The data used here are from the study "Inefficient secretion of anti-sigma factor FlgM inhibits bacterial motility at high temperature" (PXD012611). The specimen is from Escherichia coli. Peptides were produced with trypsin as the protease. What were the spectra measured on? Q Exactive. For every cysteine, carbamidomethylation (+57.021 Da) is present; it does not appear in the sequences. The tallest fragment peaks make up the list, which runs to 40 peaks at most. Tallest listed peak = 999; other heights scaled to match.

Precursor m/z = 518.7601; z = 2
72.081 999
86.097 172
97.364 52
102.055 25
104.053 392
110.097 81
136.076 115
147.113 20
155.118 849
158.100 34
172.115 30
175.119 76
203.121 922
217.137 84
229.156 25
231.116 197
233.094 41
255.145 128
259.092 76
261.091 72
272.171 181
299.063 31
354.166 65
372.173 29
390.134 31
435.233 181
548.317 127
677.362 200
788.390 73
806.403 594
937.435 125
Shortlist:
1) VMEELYPR | 0.99
Modified residues: none
Monoisotopic mass: 1035.5059 Da
Mass error: -0.3 ppm
Taxon: Escherichia coli
Annotated peaks:
| m/z | ion |
|---|---|
| 72.081 | imm(V) |
| 86.097 | imm(L/I) |
| 102.055 | imm(E) |
| 104.053 | imm(M) |
| 136.076 | imm(Y) |
| 175.119 | y(1) |
| 203.121 | a(2) |
| 231.116 | b(2) |
| 233.094 | internal ME-CO |
| 255.145 | y(2)-NH3 |
| 259.092 | internal EE |
| 261.091 | internal ME |
| 272.171 | y(2) |
| 354.166 | internal EEL-H2O |
| 372.173 | internal EEL |
| 390.134 | internal MEE |
| 435.233 | y(3) |
| 548.317 | y(4) |
| 677.362 | y(5) |
| 788.390 | y(6)-H2O |
| 806.403 | y(6) |
| 937.435 | y(7) |